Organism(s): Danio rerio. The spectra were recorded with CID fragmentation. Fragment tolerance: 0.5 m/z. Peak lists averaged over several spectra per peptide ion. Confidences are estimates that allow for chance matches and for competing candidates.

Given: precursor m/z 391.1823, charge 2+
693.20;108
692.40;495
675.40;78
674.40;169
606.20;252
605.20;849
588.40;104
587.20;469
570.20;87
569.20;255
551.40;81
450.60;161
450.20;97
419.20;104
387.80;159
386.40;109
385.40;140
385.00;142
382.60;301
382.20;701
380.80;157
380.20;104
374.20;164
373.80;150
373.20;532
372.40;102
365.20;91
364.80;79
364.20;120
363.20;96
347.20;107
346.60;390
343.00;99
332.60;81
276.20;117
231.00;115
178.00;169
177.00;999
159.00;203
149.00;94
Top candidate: TETSSVSA (99%)
Modifications: none; Theoretical neutral mass: 780.3501 Da; Bonds covered: 6 of 7; Taxon: Danio rerio
Identified fragments: 159.00 (y2-H2O) | 177.00 (y2) | 231.00 (b2) | 276.20 (y3) | 363.20 (y4) | 382.20 (p-H2O²⁺) | 419.20 (b4) | 450.20 (y5) | 551.40 (y6) | 587.20 (b6-H2O) | 605.20 (b6) | 606.20 (b6 13C) | 674.40 (b7-H2O) | 675.40 (b7-H2O 13C) | 692.40 (b7)